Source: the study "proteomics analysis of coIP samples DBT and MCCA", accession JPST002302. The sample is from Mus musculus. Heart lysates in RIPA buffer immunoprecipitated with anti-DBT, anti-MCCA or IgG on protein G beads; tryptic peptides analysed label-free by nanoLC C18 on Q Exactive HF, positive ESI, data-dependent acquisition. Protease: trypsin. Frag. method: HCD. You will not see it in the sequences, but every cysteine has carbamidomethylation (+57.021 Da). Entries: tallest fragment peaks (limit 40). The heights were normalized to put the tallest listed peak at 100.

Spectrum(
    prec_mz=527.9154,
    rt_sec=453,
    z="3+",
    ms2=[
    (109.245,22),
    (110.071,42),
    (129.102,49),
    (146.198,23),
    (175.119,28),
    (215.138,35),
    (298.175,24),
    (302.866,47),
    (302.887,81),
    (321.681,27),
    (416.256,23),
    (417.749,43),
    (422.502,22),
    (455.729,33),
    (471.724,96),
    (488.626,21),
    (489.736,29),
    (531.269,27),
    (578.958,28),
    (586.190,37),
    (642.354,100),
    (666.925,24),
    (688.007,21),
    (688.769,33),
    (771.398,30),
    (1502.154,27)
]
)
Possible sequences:
#1 M[+15.9949]EGHDPKEPEQLR (fairly high, 90%)
Mods: oxidation on M1
Calculated monoisotopic mass: 1580.7253 Da
Precursor mass error: -0.6 ppm
Bonds covered: 5 of 12
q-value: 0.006
Protein's organism: Mus musculus
Order not shown by the fragments: M1-D5, P6-K7, P9-E10, Q11-L12
Fragment assignments:
110.071: imm. H
175.119: y1
321.681: y5++
416.256: y3
586.190: b5
642.354: y5
771.398: y6